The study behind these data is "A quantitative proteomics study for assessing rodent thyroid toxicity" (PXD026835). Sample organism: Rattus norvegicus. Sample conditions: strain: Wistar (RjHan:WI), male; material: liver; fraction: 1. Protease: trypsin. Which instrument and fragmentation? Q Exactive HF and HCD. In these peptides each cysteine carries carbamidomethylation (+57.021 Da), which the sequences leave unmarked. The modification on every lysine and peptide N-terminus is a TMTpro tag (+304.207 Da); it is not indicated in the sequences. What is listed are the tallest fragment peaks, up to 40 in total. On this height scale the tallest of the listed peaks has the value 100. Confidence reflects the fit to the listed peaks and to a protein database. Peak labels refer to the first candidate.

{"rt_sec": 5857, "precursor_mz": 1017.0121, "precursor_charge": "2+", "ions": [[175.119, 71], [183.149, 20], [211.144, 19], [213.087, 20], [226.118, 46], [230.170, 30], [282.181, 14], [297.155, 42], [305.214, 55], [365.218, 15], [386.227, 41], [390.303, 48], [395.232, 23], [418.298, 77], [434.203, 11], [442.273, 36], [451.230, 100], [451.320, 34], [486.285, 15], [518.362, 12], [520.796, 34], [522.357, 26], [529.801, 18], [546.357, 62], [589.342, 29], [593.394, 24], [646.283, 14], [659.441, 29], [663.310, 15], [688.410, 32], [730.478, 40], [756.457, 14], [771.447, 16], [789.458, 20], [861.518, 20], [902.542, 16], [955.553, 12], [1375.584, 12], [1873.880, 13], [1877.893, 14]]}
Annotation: y1+ 175.119 | y3+ 451.230 | y5+ 663.310 | b1+ 418.298 | b2+ 546.357 | b3+ 659.441 | b4+ 730.478 | b5+ 861.518 | y3-NH3+ 434.203 | y5-NH3+ 646.283 | a1+ 390.303 | a2+ 518.362 | internal PD 213.087 | whole tag 305.214
Possible peptides:
1) LQLAMVCYSPDFER [99%]
Precursor error: +0.7 ppm | Matched intensity: 48% | Cleavages seen: 8 of 13 | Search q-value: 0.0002 | Measured neutral mass: 2032.010 Da | Order not fixed by the main ion series: V6-S9, P10-D11, F12-E13
Likely co-fragmented peptide: HFVTISSPLATQIPQAVGAAYAAK/3 at m/z 1017.25, with y1+ 451.320 | y2+ 522.357 | b2+ 589.342 | y3+ 593.394 | b3+ 688.410 | y4+ 756.457 | b4+ 789.458 | b5+ 902.542 | y7+ 955.553